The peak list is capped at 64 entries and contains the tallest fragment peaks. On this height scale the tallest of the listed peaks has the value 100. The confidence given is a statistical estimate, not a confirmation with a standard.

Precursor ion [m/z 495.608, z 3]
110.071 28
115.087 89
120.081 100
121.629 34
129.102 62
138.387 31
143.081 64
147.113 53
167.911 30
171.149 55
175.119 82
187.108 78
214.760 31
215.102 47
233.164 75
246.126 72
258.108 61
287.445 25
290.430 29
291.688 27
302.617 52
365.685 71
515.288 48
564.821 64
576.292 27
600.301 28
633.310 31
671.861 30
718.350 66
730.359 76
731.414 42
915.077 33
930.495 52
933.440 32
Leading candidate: AADVVVEEIRAAGGK, probability 0.90
Elemental formula: C63H109N19O22
Intensity explained: 33%
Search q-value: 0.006
Protein match: Peroxisomal hydratase-dehydrogenase-epimerase (ASPBRDRAFT_36029, A0A1L9UYQ0)
Measured neutral mass: 1483.802 Da
What each peak is: {"115.087": "a2", "129.102": "y1-H2O", "143.081": "b2", "147.113": "y1", "187.108": "y2-NH3", "258.108": "b3", "515.288": "y10++", "564.821": "y11++", "930.495": "y9"}

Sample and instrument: The material is from Aspergillus brasiliensis CBS 101740. The sample: strain: CBS 101740; material: conidia; treatment: untreated control; dose: 0 J/cm2. The protein sample was treated with trypsin for digestion. Acquisition was done on Q Exactive HF.